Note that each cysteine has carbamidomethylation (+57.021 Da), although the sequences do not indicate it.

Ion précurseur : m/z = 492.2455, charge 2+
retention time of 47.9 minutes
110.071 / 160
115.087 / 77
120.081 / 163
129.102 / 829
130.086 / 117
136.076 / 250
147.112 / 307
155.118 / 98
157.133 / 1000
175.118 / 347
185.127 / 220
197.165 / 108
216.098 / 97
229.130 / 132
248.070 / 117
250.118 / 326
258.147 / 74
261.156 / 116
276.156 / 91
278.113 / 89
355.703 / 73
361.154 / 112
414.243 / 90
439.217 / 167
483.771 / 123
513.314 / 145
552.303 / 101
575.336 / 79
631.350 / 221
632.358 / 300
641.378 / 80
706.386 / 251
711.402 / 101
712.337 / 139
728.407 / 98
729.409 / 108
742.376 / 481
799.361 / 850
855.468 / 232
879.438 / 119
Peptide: ALSCLYEK (confidence 0.99)
PTMs: only the fixed ones; Molecular formula: C43H70N10O14S; Precursor error: -3.0 ppm; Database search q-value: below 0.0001; Precursor neutral mass: 982.476 Da; Order taken from the database: A1-L2
Peak identities:
y1: 147.11
y2: 276.16
y3: 439.22
y4: 552.30
y5: 712.34
y6: 799.36
b2: 185.13
y1-18: 129.10
y1-17: 130.09
y2-18: 258.15
a2: 157.13
internal LSC: 361.15
immonium Y: 136.08
Further peaks fit a co-eluting peptide: RVASVQSLGGTGALR (3+), giving y1 175.12, b4 414.24, b5 513.31, y7 631.35, b7 728.41

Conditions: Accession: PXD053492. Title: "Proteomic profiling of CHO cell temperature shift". Sample: Cricetulus griseus. Cleavage enzyme: trypsin. Instrument and fragmentation method: Orbitrap Eclipse, HCD.